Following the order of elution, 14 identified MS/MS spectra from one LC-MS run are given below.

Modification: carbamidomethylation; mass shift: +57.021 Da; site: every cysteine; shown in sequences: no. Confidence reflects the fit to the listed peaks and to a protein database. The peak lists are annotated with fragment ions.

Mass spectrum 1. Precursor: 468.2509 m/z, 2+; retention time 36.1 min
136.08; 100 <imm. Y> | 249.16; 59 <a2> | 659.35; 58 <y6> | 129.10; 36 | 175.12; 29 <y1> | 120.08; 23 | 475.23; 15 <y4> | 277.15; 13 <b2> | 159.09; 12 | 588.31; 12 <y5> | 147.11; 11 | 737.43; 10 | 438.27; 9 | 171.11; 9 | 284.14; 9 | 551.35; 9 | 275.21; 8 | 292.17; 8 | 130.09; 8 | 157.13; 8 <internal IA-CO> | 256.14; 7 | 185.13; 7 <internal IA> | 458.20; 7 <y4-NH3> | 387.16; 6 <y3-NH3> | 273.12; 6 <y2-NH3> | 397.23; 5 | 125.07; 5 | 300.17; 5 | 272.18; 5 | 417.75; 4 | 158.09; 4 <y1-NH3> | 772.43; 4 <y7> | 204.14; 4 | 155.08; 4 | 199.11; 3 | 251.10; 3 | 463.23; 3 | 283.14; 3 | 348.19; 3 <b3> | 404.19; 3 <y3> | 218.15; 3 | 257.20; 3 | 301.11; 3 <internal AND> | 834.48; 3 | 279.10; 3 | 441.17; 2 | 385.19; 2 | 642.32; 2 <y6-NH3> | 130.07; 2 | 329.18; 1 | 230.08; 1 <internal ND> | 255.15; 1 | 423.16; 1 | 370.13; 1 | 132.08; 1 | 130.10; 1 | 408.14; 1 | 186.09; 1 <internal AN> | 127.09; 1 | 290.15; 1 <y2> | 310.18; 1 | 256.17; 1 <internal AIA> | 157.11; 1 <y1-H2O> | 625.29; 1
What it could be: {"YIAIANDR": "99%"}
PTMs: none; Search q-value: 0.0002
Likely also present: TPWLYKK (2+, m/z 468.27): y1 147.11, b2 199.11, y2 275.21, b3 385.19, y3 438.27, y4 551.35, y5 737.43, y6 834.48

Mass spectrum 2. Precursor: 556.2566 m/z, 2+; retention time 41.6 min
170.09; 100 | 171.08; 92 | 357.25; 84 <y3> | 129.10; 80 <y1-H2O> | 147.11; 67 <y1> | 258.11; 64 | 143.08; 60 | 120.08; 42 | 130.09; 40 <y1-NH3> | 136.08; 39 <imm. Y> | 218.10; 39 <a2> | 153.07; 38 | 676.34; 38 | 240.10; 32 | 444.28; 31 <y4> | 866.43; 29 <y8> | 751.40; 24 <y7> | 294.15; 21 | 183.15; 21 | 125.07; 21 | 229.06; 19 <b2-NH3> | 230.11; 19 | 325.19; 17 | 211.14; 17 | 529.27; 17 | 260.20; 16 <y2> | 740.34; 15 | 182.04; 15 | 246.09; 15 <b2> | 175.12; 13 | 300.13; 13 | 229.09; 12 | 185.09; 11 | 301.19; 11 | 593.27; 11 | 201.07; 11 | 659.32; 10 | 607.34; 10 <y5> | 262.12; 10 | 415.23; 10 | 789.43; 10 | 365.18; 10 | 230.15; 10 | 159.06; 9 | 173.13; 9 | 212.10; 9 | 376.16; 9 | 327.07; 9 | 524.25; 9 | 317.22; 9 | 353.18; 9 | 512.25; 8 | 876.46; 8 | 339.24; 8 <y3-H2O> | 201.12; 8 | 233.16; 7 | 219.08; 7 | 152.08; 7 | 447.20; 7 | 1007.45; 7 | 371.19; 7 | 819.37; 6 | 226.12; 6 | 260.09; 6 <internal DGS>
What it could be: {"NMDGSYSPLK": "99%"}
PTMs: none; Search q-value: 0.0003

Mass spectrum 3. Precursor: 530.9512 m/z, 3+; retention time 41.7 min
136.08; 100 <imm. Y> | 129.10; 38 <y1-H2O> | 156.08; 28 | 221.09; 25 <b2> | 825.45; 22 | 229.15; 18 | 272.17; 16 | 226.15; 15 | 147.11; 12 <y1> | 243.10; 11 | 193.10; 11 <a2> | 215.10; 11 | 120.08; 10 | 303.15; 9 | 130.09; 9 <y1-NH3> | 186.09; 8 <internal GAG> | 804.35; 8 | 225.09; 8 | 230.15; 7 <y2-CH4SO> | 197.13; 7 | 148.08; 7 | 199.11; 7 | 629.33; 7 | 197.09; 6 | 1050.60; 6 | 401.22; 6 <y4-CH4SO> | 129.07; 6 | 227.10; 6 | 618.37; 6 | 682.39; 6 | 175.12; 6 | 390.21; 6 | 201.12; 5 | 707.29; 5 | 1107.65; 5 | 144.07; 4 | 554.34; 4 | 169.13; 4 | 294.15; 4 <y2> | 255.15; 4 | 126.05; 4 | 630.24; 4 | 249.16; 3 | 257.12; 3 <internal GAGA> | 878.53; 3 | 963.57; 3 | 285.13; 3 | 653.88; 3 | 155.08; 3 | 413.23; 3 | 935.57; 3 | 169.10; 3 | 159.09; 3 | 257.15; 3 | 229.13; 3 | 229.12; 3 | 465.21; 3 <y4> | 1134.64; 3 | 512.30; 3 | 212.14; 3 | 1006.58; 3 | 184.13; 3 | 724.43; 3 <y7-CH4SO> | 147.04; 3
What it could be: {"YGAGAGAVRPIIGNM(+15.99)K": "90%"}
PTMs: oxidation on M15; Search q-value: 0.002

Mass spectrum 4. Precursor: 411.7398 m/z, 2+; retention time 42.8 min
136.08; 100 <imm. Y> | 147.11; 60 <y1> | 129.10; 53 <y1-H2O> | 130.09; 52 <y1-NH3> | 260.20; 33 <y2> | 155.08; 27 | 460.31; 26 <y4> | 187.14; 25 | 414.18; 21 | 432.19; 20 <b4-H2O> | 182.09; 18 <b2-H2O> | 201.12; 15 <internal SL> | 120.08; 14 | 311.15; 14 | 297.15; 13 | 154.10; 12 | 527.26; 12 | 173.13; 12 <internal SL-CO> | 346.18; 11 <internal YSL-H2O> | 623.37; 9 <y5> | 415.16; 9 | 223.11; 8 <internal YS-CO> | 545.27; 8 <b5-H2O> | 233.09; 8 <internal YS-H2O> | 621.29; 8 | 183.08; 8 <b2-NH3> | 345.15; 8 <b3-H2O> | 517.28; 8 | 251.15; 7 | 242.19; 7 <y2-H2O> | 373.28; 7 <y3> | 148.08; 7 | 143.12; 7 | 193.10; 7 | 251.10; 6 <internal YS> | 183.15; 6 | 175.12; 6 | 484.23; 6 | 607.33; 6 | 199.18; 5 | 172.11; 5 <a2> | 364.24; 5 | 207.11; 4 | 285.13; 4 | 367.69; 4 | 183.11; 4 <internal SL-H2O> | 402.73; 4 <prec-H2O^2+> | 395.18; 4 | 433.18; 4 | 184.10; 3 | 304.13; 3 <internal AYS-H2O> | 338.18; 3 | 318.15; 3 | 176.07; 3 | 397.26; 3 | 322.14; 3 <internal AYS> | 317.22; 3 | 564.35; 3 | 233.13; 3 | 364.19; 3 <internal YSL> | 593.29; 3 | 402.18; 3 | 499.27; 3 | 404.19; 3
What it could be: {"QAYSLLK": "99%"}
PTMs: none; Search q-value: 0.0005

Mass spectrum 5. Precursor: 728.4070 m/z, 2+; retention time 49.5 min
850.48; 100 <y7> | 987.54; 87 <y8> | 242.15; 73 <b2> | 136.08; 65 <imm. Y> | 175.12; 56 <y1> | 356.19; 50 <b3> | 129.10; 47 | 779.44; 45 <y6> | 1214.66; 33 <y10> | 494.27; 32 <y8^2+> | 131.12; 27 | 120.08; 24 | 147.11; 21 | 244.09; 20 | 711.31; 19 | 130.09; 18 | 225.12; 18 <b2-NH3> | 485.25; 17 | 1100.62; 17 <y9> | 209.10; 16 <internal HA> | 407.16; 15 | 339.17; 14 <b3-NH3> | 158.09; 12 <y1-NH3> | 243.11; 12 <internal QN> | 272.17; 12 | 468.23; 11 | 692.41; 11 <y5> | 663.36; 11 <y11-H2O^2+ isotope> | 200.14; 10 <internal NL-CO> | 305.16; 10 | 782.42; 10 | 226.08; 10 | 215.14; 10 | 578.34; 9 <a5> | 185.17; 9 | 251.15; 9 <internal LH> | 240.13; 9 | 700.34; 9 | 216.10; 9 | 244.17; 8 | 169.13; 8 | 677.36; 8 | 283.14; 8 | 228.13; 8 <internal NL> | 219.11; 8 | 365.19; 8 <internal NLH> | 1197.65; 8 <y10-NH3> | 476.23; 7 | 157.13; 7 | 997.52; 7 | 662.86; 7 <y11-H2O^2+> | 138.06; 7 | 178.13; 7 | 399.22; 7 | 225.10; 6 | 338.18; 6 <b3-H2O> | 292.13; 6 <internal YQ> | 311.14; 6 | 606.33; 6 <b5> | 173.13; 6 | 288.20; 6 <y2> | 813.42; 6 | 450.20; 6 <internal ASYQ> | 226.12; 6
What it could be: {"LQNLHASYQIIR": "99%"}
PTMs: none; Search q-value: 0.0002

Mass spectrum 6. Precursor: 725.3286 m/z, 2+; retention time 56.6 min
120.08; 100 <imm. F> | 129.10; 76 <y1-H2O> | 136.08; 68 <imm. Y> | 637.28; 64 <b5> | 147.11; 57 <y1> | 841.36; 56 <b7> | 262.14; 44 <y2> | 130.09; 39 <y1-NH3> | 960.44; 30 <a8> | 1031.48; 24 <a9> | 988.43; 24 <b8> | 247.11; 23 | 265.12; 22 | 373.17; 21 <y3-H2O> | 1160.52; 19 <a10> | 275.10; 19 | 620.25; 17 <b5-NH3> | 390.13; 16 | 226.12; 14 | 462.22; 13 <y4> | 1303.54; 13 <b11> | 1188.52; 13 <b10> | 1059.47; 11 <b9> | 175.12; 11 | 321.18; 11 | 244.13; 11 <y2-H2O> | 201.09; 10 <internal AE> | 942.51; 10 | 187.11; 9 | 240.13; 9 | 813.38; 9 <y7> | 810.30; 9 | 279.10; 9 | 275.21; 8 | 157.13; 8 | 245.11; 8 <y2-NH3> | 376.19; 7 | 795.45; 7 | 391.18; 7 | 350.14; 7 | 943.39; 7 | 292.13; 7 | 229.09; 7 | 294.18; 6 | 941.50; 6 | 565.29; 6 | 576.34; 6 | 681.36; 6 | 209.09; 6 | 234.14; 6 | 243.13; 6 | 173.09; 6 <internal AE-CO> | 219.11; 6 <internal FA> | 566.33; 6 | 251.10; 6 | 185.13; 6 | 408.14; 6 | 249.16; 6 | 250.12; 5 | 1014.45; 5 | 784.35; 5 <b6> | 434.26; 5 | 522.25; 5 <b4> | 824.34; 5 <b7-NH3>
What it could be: {"RMYADFGFAEDK": "99%"}
PTMs: none; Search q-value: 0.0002
Likely also present: EYDVFLDYQKK (2+, m/z 724.36): y2 275.21, b3 408.14, y4 566.33, y5 681.36, y7 941.50

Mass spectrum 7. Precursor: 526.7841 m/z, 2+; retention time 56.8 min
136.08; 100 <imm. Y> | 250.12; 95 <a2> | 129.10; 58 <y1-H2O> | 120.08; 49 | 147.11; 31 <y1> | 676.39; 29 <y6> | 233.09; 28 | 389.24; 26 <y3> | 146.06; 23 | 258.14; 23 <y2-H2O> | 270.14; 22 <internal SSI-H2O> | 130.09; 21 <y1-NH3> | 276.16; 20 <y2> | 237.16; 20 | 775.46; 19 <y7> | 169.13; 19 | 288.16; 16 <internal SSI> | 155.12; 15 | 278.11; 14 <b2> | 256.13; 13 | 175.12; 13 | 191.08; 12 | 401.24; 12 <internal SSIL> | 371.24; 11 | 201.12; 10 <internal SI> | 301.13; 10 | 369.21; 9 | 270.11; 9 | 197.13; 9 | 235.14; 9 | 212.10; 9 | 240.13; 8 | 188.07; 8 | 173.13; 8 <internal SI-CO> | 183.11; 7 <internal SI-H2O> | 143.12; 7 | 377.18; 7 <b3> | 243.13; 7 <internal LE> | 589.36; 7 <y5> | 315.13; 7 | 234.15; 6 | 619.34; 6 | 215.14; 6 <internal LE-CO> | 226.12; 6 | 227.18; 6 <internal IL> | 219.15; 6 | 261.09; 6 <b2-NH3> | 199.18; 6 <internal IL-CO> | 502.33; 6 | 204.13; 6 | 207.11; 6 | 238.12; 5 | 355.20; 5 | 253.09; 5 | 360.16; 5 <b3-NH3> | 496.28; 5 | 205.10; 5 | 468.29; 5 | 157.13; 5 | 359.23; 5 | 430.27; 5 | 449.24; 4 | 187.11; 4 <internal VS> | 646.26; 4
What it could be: {"NYVSSILEK": "99%"}
PTMs: none; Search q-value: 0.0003

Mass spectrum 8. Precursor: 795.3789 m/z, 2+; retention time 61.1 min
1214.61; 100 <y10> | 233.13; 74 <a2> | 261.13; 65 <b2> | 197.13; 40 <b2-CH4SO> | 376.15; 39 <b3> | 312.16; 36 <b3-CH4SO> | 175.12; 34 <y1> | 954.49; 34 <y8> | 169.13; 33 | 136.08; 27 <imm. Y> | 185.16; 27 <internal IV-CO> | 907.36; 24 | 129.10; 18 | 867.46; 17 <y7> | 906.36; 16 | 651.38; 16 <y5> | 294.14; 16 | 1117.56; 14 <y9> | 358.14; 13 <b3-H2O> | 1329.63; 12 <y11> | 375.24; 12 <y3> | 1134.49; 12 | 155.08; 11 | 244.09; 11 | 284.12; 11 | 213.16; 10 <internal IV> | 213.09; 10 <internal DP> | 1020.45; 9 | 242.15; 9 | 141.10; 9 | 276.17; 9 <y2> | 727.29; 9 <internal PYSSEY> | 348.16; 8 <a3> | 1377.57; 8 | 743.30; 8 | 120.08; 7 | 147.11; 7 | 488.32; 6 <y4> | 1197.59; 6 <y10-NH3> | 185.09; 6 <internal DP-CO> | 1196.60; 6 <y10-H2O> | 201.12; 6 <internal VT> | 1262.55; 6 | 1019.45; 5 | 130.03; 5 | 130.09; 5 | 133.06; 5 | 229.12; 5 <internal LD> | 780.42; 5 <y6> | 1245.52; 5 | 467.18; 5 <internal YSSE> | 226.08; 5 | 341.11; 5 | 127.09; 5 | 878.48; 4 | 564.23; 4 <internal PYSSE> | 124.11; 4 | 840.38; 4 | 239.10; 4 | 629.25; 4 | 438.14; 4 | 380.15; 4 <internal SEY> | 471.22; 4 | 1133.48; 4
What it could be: {"M(+15.99)LDPYSSEYIVTR": "99%"}
PTMs: oxidation on M1; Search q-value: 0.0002

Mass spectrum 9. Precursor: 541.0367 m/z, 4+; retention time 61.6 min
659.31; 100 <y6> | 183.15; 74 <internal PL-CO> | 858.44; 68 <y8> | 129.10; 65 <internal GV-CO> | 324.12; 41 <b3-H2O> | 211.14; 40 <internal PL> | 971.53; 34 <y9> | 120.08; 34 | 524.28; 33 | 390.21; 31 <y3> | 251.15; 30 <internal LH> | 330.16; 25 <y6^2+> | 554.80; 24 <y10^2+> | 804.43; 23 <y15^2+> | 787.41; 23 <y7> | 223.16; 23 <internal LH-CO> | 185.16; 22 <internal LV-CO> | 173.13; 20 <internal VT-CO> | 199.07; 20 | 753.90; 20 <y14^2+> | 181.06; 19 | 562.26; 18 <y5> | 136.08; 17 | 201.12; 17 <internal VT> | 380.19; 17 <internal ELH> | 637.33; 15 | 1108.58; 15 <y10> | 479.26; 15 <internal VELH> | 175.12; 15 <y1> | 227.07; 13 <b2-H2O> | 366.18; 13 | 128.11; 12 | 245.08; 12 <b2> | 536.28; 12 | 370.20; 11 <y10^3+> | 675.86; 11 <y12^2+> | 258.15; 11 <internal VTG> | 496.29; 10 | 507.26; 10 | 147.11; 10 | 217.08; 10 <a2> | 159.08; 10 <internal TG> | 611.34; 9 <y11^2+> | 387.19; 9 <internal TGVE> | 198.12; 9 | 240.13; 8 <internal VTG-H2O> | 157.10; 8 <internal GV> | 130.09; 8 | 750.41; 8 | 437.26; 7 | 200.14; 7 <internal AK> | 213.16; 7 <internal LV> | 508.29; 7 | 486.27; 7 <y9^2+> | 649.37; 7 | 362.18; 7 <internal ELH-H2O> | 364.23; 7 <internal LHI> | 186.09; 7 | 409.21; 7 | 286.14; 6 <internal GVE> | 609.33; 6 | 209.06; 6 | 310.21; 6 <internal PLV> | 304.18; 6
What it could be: {"EDPLVTGVELHIAKPGDNTR": "99%"}
PTMs: none; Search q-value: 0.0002

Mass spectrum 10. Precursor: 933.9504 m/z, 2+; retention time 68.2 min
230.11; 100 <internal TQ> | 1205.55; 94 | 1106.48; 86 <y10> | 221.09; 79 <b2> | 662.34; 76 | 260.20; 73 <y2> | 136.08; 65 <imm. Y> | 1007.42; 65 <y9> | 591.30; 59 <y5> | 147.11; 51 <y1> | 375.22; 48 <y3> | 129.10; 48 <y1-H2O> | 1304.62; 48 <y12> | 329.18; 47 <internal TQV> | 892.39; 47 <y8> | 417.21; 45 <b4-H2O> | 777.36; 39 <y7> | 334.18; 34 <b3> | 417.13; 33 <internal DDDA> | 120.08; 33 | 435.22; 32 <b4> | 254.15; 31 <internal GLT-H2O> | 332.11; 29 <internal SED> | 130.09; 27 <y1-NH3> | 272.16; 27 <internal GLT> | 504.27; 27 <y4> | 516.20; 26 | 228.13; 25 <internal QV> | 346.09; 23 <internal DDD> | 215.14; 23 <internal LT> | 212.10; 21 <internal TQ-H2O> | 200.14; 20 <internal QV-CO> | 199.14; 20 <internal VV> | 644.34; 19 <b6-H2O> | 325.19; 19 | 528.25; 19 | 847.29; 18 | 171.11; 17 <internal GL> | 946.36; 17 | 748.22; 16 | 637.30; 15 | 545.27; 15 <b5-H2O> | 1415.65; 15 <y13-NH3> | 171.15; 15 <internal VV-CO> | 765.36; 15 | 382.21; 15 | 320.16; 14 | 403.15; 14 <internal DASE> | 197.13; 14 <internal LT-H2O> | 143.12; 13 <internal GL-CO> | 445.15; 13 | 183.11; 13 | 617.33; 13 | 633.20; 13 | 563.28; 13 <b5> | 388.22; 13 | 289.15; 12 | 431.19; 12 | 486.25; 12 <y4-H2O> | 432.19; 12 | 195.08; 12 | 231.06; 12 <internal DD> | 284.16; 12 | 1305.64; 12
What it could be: {"YGLTQVVVDDDASEDLK": "99%"}
PTMs: none; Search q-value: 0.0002

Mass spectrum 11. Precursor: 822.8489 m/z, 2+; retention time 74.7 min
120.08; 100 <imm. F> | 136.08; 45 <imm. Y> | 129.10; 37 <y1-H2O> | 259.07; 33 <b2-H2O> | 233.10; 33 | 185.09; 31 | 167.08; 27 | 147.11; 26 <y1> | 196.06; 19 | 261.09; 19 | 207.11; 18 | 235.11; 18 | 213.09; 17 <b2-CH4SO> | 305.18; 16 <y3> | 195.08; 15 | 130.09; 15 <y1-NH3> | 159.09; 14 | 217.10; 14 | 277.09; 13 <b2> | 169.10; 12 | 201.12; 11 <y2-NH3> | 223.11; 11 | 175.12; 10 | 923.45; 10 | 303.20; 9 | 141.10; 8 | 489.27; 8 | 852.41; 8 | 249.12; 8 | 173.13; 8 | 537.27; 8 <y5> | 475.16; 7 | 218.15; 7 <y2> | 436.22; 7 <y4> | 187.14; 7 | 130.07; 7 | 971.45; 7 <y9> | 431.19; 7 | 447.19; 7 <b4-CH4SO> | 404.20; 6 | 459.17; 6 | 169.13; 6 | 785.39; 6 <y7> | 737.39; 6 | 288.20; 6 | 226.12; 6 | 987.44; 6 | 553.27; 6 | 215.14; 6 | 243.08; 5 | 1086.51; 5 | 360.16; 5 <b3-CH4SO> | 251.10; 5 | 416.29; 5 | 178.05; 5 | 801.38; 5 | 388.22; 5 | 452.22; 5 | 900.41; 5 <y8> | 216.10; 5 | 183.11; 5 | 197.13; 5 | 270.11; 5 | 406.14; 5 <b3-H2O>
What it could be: {"EM(+15.99)FSYADTFTMSAK": "99%"}
PTMs: oxidation on M2

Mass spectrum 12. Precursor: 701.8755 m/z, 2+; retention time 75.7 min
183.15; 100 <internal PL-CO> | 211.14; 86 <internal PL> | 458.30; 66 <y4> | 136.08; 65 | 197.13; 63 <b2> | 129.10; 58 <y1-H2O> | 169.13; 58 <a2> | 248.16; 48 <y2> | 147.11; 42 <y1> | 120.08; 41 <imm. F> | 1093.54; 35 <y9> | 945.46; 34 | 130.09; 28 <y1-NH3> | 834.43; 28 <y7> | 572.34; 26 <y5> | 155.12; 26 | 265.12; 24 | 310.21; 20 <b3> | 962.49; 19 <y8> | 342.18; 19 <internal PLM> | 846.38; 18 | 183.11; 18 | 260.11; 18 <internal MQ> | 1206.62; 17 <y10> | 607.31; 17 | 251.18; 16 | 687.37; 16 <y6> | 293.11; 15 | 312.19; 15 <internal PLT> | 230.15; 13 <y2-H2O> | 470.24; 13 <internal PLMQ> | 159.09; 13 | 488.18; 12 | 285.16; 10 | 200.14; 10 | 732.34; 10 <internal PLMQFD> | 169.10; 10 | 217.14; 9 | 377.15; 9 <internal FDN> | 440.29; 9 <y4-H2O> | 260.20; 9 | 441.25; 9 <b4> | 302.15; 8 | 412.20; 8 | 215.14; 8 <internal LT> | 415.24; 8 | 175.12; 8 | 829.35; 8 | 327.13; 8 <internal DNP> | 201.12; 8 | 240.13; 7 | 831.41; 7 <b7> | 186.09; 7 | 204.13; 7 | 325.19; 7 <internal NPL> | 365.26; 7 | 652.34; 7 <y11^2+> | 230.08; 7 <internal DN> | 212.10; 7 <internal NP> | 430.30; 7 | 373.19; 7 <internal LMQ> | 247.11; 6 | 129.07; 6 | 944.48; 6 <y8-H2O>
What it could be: {"VPLMQFDNPLTK": "99%"}
PTMs: none; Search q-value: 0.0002

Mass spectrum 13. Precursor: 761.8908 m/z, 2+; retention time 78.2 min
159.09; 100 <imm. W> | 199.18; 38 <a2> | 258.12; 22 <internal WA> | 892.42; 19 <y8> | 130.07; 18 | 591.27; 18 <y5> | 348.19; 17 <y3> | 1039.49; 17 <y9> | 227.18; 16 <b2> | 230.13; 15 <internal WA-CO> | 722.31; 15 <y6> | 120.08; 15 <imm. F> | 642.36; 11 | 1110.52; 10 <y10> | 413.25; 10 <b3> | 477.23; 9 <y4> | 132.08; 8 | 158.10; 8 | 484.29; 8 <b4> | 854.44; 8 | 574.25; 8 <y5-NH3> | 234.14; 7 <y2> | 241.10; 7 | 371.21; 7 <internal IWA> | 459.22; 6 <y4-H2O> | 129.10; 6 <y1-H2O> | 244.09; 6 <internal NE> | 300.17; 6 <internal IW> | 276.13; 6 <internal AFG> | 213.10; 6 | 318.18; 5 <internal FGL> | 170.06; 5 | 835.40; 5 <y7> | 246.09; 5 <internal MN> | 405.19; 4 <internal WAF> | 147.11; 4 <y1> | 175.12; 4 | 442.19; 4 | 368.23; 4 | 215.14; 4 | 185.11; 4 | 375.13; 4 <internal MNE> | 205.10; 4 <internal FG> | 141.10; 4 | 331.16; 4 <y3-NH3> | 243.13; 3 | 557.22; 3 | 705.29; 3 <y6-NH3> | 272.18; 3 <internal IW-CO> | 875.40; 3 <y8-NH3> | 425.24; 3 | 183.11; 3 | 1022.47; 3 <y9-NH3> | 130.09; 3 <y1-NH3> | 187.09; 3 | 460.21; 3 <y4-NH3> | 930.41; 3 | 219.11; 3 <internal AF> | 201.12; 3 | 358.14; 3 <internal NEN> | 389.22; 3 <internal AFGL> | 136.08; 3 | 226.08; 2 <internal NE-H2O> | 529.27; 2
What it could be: {"LIWAFGLMNENSK": "99%"}
PTMs: none; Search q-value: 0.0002

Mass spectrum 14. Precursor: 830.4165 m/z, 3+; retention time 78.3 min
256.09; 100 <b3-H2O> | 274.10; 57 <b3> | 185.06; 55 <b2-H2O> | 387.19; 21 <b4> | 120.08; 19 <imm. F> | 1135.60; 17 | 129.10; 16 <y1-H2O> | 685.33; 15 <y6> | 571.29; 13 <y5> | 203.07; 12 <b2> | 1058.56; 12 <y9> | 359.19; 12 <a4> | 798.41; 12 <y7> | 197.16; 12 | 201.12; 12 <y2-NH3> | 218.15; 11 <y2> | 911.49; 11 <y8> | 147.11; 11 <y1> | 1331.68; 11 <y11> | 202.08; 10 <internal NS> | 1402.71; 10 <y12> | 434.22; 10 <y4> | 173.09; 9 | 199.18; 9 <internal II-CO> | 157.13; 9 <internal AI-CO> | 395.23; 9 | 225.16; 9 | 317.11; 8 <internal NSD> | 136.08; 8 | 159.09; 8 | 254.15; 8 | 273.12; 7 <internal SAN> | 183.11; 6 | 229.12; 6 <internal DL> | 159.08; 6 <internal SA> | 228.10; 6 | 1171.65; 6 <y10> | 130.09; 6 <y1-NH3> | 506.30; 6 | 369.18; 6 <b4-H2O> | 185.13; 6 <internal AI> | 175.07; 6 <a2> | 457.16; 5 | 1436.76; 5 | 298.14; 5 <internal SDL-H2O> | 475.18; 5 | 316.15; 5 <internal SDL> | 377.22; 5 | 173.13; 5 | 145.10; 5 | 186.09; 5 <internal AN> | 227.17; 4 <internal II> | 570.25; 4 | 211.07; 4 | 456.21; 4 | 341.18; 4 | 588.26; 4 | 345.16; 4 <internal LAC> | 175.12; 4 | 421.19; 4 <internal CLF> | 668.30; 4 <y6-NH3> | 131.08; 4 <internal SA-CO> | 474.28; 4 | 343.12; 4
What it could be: {"DSAIISANSDLACLFLLNHSEAK": "99%"}
PTMs: only the fixed ones; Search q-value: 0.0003

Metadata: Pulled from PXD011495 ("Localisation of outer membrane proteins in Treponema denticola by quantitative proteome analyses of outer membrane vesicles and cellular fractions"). Species: Treponema denticola ATCC 35405. Label-free proteomics of Treponema denticola outer membrane vesicles and cellular fractions to localise outer membrane proteins and lipoproteins. Whole cell samples are compared with other fractions across replicates. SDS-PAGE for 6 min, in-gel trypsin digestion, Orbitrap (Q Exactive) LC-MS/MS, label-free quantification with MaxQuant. Sample details: strain: ATCC 35405. The protease here was trypsin. Measured on Q Exactive.